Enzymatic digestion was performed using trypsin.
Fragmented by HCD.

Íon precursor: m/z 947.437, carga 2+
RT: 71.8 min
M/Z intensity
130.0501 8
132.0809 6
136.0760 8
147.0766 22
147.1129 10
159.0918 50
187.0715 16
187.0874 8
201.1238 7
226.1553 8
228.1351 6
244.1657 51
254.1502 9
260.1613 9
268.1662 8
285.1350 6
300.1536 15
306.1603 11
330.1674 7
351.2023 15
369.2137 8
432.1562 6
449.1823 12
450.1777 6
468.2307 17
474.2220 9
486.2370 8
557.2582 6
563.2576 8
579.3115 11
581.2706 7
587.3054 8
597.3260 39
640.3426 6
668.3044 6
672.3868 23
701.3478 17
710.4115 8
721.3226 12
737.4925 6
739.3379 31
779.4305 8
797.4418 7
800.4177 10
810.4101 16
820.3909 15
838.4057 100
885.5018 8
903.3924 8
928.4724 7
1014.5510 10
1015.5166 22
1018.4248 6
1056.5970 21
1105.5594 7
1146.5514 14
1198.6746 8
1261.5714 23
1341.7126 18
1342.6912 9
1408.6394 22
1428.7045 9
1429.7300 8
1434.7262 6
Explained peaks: y1+ 147.1129 | W immonium 159.0918 | b2+ 187.0715 | y2-H2O+ 226.1553 | y2+ 244.1657 | b3+ 300.1536 | internal-WFD 449.1823 | b4-H2O+ 468.2307 | y4+ 474.2220 | b4+ 486.2370 | y5+ 587.3054 | y6+ 701.3478 | y7+ 800.4177 | y8+ 928.4724 | y9+ 1015.5166 | y10+ 1146.5514 | y11+ 1261.5714 | y12+ 1408.6394
Best candidate: EGIWFDMSQVNLDDPK - 99%
Molecular formula: C84H124N20O28S
Bond coverage: 13 of 15
Observed mass: 1892.859 Da
Order not shown by the fragments: E1-G2